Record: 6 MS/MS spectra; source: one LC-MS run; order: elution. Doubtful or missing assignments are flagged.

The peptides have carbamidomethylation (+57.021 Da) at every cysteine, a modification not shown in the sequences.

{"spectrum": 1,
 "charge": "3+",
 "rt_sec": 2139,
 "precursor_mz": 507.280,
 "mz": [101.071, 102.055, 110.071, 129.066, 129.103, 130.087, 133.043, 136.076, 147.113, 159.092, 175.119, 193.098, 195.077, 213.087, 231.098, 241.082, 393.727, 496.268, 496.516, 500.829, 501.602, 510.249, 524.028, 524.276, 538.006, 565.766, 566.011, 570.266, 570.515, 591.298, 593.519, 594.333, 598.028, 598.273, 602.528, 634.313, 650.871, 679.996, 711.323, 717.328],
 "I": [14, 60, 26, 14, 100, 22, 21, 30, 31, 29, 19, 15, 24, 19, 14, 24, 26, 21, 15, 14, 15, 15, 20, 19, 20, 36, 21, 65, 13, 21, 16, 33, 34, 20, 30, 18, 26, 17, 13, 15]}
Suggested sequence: ILRN(deam)GGKNVQEYK - 30%; alternatively ILRNGGKN(deam)VQEYK - 10%; alternatively none of these - 60%
Fragment annotation for the leading candidate: immonium Q = 101.07 | immonium E = 102.06 | y1-18 = 129.10 | y1-17 = 130.09 | immonium Y = 136.08 | y1 = 147.11 | precursor-17^3 = 501.60 | b6-18 = 594.33

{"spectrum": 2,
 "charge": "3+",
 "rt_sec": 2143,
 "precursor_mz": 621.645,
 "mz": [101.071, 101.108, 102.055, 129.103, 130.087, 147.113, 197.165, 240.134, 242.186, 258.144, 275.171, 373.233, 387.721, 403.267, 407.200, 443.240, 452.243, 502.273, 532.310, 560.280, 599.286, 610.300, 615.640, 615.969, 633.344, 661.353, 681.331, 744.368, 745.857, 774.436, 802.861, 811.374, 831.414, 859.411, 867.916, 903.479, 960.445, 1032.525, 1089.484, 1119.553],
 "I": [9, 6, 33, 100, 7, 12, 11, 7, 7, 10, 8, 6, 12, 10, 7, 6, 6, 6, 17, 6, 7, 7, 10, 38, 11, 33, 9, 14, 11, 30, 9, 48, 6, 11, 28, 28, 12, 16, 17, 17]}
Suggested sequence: TLLANCASQ(deam)N(deam)NLIATEK - 40%; alternatively TLLANCASQ(deam)NN(deam)LIATEK - 40%; alternatively none of these - 20%
Fragment annotation for the leading candidate: immonium K = 101.11 | immonium E = 102.06 | y1-18 = 129.10 | y1-17 = 130.09 | y1 = 147.11 | y2-18 = 258.14 | y8-18^2 = 443.24 | y8^2 = 452.24 | y10^2 = 560.28 | precursor-18^3 = 615.64 | precursor-17^3 = 615.97 | b7 = 744.37 | y8 = 903.48 | b9 = 960.45 | y9 = 1032.53 | y10 = 1119.55

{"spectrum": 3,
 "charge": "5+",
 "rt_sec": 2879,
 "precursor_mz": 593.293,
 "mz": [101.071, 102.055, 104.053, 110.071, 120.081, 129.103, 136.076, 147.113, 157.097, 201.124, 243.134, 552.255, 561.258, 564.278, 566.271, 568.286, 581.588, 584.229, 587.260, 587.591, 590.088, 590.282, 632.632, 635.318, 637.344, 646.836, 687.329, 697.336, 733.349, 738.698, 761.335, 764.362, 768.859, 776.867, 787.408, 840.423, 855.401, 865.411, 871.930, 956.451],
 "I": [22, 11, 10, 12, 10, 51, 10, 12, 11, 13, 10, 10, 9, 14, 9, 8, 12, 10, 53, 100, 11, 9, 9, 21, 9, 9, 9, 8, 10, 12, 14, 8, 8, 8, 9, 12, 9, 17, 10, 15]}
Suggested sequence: KDGHQPGWQSVPTHDPQVQDAAN(deam)HAIK - 75%; alternatively none of these - 25%
Fragment annotation: immonium Q = 101.07 | immonium H = 110.07 | y1-18 = 129.10 | y1 = 147.11 | b10-18^2 = 552.26 | b10^2 = 561.26 | b5 = 566.27 | b17^3 = 632.63 | y12^2 = 646.84 | y14-17^2 = 764.36 | y8 = 840.42 | y16^2 = 871.93

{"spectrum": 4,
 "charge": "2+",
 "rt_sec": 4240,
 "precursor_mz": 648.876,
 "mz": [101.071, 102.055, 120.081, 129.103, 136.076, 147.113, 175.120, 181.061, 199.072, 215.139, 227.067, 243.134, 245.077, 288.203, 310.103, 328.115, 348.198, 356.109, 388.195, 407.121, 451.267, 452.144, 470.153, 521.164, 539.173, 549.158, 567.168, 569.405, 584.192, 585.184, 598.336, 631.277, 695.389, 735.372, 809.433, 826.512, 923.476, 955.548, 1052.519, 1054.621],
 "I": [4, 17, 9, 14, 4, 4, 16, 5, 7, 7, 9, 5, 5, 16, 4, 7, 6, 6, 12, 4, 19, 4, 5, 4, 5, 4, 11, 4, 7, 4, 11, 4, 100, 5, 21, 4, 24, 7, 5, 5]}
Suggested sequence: ELVEEQPLVLK - 85%; alternatively none of these - 15%
Molecular formula: C59H101N13O19; Cleavages seen: 5 of 10; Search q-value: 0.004
Fragment annotation: immonium Q = 101.07 | a1 = 102.06 | y1-18 = 129.10 | y1 = 147.11 | a2 = 215.14 | b2 = 243.13 | y5 = 569.41 | y7 = 826.51 | y8 = 955.55 | y9 = 1054.62

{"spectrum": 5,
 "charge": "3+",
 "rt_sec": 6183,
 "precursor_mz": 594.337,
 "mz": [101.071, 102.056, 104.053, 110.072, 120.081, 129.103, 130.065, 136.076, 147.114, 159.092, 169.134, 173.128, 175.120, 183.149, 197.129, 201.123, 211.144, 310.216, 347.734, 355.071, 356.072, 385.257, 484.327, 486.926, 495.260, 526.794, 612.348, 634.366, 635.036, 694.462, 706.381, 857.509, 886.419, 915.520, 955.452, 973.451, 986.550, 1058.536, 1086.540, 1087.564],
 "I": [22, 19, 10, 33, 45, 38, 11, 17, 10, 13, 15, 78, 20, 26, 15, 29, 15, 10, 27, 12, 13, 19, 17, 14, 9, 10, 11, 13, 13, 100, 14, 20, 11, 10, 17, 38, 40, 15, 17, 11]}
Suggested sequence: LREWWDSIPIVPIR isolated at M+1 - 90%
Molecular formula: C85H130N22O20; Cleavages seen: 6 of 13; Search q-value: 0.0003
Fragment annotation: immonium E = 102.06 | immonium W = 159.09 | y1 = 175.12 | y6^2 = 347.73 | y3 = 385.26 | y4 = 484.33 | y6 = 694.46 | b6 = 886.42 | b7-18 = 955.45 | b7 = 973.45 | b8 = 1086.54

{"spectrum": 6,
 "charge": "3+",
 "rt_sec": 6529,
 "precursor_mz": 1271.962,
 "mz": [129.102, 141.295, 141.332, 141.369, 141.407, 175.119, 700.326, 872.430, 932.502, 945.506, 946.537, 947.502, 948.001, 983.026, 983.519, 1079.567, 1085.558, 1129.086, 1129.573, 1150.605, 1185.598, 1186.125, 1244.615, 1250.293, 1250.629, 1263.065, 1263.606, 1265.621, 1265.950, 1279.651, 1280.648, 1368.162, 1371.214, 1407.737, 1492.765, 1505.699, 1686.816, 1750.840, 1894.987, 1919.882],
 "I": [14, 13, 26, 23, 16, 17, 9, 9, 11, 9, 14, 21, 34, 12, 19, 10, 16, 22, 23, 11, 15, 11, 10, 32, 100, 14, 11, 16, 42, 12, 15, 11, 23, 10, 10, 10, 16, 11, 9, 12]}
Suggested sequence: GKQQEEENEGSN(deam)ILSGFAPEFLKEAFGVNM(ox)QIVR isolated at M+1 - 45%; alternatively GKQQEEEN(deam)EGSNILSGFAPEFLKEAFGVNM(ox)QIVR isolated at M+1 - 5%; alternatively none of these - 50%
Fragment annotation for the leading candidate: y1 = 175.12 | b6 = 700.33 | y8 = 932.50 | y16^2 = 947.50 | y16^2 iso1 = 948.00 | y17^2 = 983.03 | y17^2 iso1 = 983.52 | y9 = 1079.57 | y10 = 1150.61 | precursor-64^3 = 1250.29 | precursor-64^3 iso1 = 1250.63 | precursor-18^3 = 1265.62 | precursor-17^3 = 1265.95 | y11 = 1279.65 | y11 iso1 = 1280.65 | y25^2 = 1371.21 | y12 = 1407.74 | y27^2 = 1492.77 | b18 = 1919.88

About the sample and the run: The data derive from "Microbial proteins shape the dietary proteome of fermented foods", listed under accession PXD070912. Metaproteomic survey of 17 fermented foods, each analysed in triplicate, to measure how much microbial protein contributes to the food proteome. This subset holds three tempeh runs. Bead-beating lysis in 5% SDS, S-Trap digestion with trypsin, 1 µg peptides on 75 cm PepMap C18 nanoLC, 140 min gradient, Orbitrap Exploris 480 DDA top-15. The sample: material: tempeh; extract: SDS lysate, S-Trap tryptic peptides. The enzyme used for digestion was trypsin. Spectra from Orbitrap Exploris 480, fragmentation method HCD.